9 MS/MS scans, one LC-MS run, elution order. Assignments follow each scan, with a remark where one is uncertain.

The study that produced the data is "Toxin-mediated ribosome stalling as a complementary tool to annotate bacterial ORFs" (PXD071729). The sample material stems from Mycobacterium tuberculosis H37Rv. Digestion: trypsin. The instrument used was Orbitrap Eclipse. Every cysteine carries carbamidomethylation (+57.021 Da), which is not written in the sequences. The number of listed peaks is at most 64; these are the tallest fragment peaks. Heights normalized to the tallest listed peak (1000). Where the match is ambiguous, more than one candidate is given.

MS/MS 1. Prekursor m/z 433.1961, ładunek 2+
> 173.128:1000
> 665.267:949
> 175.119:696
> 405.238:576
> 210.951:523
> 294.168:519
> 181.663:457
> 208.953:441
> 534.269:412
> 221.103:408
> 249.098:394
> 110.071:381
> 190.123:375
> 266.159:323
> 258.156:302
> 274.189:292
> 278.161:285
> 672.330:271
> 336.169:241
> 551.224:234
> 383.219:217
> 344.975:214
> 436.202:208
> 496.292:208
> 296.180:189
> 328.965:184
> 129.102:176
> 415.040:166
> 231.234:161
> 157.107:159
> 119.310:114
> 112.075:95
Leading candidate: SLNDCTR, 80% or something else, 20%
Matched peaks: 157.107 is y(1)-18, 173.128 is a(2), 175.119 is y(1), 258.156 is y(2)-18, 436.202 is y(3), 551.224 is y(4), 665.267 is y(5)

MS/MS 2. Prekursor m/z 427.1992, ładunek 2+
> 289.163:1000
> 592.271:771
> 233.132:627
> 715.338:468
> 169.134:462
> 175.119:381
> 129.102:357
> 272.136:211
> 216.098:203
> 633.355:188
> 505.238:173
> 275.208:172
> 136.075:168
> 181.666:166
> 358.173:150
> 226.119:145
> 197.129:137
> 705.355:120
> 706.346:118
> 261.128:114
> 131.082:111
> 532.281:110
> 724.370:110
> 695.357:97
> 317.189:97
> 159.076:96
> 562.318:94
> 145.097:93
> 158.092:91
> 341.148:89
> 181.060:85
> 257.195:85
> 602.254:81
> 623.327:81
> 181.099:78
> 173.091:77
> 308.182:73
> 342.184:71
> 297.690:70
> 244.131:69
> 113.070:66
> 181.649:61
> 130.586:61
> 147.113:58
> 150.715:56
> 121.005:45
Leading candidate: M[Oxidation]LSTDNR via the M+1 peak, 90%
Matched peaks: 158.092 is y(1)-17, 175.119 is y(1), 197.129 is b(2)-64, 233.132 is a(2), 261.128 is b(2), 272.136 is y(2)-17, 289.163 is y(2), 505.238 is y(4), 592.271 is y(5), 705.355 is y(6)

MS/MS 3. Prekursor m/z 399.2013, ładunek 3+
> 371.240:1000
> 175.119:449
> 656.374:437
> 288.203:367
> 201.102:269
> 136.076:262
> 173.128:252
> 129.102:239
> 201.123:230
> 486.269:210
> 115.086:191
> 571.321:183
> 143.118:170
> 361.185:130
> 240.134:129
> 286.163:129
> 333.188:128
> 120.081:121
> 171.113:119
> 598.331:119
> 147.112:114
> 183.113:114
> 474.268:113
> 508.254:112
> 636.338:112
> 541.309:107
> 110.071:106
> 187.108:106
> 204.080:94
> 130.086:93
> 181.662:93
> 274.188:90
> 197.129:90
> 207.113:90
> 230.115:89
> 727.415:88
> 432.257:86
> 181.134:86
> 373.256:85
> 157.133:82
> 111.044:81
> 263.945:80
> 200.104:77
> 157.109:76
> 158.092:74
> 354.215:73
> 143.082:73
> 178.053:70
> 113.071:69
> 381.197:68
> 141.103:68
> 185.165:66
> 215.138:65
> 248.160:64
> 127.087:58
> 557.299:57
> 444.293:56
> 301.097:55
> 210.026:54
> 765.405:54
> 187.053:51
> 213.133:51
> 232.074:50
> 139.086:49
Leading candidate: CASIQKFGER, 40% or CASLQKFGER, 40% or something else, 20%
Matched peaks (best match): 120.081 is Imm-F, 157.109 is y(1)-18, 158.092 is y(1)-17, 175.119 is y(1), 204.080 is a(2), 232.074 is b(2), 301.097 is b(3)-18, 361.185 is y(3), 508.254 is y(4), 636.338 is y(5)

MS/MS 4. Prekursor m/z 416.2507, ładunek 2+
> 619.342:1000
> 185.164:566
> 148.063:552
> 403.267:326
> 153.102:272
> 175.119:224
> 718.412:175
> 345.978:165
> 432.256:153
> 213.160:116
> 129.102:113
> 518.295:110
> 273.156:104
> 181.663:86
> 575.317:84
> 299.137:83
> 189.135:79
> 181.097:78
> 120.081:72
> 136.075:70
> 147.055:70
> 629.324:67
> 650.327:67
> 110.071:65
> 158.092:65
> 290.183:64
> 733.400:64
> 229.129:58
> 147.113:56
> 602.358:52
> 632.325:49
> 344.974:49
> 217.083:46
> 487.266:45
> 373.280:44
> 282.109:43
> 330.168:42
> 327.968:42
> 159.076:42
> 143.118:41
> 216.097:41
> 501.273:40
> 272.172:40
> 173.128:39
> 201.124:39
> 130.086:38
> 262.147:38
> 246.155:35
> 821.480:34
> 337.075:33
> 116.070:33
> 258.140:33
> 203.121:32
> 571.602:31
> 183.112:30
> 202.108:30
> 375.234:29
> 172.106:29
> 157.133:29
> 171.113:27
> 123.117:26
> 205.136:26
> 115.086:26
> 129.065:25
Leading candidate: unassigned

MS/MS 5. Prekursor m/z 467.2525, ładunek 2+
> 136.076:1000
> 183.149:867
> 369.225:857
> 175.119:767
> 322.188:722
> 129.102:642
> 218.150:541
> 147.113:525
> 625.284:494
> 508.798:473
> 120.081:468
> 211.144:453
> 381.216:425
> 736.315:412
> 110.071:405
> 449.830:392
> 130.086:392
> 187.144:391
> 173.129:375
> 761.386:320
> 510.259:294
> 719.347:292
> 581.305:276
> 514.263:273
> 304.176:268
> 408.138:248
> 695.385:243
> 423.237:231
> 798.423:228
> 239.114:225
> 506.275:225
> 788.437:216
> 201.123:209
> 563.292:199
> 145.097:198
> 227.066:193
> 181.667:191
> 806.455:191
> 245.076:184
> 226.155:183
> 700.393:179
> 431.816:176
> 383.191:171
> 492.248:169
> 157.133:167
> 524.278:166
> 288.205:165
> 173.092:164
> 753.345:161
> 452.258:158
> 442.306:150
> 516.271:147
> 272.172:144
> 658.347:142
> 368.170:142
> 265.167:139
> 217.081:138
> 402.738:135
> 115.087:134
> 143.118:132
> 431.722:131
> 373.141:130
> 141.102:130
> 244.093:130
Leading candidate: not identified
Part of the spectrum fits: ALHTTGPKPLVQDEYAK (4+), giving 147.113 is y(1), 218.150 is y(2), 322.188 is b(3), 381.216 is y(3), 423.237 is b(4), 510.259 is y(4), 581.305 is b(6), 625.284 is y(5), 753.345 is y(6), 806.455 is b(8)

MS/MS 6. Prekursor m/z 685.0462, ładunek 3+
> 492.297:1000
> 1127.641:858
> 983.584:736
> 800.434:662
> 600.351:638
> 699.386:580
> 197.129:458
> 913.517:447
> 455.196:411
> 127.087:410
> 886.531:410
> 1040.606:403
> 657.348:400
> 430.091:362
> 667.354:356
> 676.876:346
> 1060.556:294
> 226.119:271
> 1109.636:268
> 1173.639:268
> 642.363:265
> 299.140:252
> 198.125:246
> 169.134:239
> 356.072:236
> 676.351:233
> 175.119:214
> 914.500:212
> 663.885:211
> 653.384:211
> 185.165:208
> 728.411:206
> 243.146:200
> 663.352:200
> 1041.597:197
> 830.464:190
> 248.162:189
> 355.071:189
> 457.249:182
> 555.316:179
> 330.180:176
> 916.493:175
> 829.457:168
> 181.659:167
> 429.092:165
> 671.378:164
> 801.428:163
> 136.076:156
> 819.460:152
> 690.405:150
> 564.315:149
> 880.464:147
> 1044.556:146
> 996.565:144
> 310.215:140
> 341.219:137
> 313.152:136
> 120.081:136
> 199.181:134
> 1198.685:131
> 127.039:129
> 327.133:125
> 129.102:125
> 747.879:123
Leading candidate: no confident match

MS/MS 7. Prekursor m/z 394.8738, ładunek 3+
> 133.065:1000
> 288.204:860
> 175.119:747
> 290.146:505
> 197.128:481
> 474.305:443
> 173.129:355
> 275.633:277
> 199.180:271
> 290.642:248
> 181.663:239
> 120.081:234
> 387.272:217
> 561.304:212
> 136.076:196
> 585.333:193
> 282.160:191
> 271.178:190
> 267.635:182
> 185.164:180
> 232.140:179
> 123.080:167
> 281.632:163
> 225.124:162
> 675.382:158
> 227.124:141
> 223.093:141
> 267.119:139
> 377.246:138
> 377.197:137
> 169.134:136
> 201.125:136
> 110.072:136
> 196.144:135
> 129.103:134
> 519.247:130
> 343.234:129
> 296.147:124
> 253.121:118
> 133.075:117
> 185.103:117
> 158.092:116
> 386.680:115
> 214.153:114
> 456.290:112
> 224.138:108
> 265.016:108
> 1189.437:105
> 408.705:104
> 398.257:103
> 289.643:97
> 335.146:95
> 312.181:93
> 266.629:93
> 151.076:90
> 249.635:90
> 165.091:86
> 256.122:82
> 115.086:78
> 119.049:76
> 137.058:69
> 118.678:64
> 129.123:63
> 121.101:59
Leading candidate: no confident match

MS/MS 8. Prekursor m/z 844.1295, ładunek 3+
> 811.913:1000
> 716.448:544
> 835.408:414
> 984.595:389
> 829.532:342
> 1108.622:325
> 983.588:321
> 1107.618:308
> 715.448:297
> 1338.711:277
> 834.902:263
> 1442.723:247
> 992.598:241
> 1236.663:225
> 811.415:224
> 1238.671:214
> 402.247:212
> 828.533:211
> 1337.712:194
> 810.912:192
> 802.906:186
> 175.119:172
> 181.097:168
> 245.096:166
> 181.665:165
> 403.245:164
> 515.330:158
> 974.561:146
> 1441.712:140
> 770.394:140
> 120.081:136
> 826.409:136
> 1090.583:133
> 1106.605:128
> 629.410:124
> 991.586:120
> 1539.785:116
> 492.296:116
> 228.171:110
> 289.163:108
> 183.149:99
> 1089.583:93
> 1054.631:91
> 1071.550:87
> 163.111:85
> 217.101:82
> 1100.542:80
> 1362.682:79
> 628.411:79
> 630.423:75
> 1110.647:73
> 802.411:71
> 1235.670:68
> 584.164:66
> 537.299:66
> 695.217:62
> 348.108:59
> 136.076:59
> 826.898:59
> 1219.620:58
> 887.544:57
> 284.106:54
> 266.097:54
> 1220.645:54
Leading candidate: no confident match

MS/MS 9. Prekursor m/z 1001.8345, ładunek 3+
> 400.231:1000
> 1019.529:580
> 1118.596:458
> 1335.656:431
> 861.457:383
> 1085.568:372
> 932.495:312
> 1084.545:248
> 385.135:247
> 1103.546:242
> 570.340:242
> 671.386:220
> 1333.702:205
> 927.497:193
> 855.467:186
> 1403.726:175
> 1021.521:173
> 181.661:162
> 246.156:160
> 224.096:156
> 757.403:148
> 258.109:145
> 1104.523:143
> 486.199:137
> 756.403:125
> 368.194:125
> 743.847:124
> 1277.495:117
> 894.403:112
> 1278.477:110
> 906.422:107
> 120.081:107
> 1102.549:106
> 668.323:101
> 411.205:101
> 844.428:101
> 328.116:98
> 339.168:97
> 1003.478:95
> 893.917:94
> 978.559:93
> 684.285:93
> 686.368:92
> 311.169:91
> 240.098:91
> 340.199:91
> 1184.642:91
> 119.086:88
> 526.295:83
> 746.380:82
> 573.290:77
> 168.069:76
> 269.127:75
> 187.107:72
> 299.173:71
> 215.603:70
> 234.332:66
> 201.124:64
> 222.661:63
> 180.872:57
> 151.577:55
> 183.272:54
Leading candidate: not identified